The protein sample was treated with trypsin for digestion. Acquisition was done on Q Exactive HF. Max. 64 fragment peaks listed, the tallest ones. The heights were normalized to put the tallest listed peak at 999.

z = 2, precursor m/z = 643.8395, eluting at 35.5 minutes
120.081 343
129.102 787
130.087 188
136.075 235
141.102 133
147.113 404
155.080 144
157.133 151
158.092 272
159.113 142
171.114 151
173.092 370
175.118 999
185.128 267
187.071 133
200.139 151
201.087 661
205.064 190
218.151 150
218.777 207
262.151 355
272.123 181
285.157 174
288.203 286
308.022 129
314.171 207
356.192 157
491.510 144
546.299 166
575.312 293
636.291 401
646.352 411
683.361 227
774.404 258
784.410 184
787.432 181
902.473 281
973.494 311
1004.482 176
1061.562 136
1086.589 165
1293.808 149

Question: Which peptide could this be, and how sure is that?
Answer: {"AEIAQQALAESR": 0.99}

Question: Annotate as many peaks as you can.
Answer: 157.133 int. IA-CO; 158.092 y1-NH3; 173.092 a2; 175.118 y1; 185.128 int. IA; 201.087 b2; 262.151 y2; 314.171 b3; 575.312 y5; 646.352 y6; 774.404 y7; 902.473 y8; 1086.589 y10

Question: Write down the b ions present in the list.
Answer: b2 and b3.

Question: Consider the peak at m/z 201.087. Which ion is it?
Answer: Peak m/z 201.087 -> b2: the first 2 residues (AE), charge 1+.

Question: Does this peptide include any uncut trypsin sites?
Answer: Zero missed sites.